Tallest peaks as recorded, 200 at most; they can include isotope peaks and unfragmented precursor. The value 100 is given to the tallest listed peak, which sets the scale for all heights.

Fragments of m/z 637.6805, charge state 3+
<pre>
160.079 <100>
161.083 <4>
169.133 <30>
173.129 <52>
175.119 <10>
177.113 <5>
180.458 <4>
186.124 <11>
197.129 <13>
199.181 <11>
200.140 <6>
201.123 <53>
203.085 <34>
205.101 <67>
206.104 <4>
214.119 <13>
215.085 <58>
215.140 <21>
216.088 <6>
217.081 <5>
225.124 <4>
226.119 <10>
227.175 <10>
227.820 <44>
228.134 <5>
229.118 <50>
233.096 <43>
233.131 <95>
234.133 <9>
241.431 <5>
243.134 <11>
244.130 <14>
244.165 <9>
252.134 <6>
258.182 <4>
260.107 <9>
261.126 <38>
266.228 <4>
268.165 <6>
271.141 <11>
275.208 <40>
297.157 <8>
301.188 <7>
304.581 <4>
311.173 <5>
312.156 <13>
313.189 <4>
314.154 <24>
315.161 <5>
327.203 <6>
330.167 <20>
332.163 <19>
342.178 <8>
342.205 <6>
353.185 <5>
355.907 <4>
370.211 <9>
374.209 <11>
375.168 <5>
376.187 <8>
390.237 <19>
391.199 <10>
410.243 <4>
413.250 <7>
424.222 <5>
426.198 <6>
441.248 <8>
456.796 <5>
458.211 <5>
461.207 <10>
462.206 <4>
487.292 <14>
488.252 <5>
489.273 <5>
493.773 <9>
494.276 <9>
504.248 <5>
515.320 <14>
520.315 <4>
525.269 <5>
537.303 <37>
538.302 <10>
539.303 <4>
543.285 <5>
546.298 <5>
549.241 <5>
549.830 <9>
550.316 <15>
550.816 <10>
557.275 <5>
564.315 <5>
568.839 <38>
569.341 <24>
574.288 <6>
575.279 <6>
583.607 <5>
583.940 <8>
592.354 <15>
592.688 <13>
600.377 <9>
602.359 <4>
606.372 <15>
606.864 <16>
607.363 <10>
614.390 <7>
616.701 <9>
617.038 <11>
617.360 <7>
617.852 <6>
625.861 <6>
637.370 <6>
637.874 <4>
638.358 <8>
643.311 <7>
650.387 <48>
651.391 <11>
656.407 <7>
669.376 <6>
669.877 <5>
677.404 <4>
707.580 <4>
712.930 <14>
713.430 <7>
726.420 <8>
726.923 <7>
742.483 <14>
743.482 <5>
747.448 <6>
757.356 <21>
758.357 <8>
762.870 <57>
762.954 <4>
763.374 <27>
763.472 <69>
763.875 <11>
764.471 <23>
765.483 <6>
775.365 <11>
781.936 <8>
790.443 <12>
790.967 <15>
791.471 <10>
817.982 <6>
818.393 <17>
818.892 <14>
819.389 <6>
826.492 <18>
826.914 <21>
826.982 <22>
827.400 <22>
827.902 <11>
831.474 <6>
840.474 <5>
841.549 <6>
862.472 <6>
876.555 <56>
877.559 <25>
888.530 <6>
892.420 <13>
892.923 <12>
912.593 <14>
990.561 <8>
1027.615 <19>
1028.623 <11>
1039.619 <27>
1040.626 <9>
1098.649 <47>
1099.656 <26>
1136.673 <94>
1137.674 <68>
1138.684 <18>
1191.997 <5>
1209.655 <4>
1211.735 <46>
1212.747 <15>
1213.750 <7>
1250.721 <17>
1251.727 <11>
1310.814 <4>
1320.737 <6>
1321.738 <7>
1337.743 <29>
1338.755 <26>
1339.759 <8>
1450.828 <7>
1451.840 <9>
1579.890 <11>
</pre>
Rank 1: MTVELSNPYILLFDKK
Probability correct: 0.99
Other contenders: none in contention
Mods: none; Elemental formula: C89H143N19O25S; Mass error: -1.4 ppm; Intensity explained: 41%; Bonds covered: 13 of 15; Protein: Chaperonin GroEL (groL, A0A6C7ULF4); Protein's organism: Campylobacter jejuni; Residues the ladder does not order: M1-T2
Fragment matches: y2+ at 275.208, y3+ at 390.237, y4+ at 537.303, y5+ at 650.387, y6+ at 763.472, y7+ at 876.555, y8+ at 1039.619, y8++ at 520.315, y9+ at 1136.673, y9++ at 568.839, y10+ at 1250.721, y10++ at 625.861, y11+ at 1337.743, y11++ at 669.376, y12+ at 1450.828, y13++ at 790.443, b2+ at 233.096, b3+ at 332.163, b4+ at 461.207, b5+ at 574.288, b7+ at 775.365, y2-NH3+ at 258.182, b2-H2O+ at 215.085, b3-H2O+ at 314.154, b6-H2O+ at 643.311, b7-H2O+ at 757.356, a2+ at 205.101, a5+ at 546.298, int. TVE-H2O at 312.156, int. TVE at 330.167, int. VEL at 342.205, int. PYI at 374.209, int. NPY at 375.168, int. LFD at 376.187, int. FDK at 391.199, int. PYIL at 487.292, int. LLFD at 489.273, int. PYILL at 600.377, int. PYILLF at 747.448, a2+ M+1 at 206.104, b2-H2O+ M+1 at 216.088, b4+ M+1 at 462.206, y4+ M+1 at 538.302, y4+ M+2 at 539.303, y9++ M+1 at 569.341, y5+ M+1 at 651.391, y11++ M+1 at 669.877, b7-H2O+ M+1 at 758.357, y6+ M+1 at 764.471, y7+ M+1 at 877.559, y8+ M+1 at 1040.626, y9+ M+1 at 1137.674, y9+ M+2 at 1138.684, y10+ M+1 at 1251.727, y11+ M+1 at 1338.755, y11+ M+2 at 1339.759, y12+ M+1 at 1451.840
Probable co-eluting peptide: M(ox)IAGVNVLADAVKVTLGPK, charge 3, m/z 638.04; its peaks: y2+ at 244.165, b2+ at 261.126, y3+ at 301.188, b5+ at 488.252, y5+ at 515.320, y6+ at 614.390, y7+ at 742.483, y8+ at 841.549, y9+ at 912.593, y10+ at 1027.615, y11+ at 1098.649, y12+ at 1211.735

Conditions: The peptides result from digestion with trypsin. Analysis was carried out on Orbitrap Exploris 240.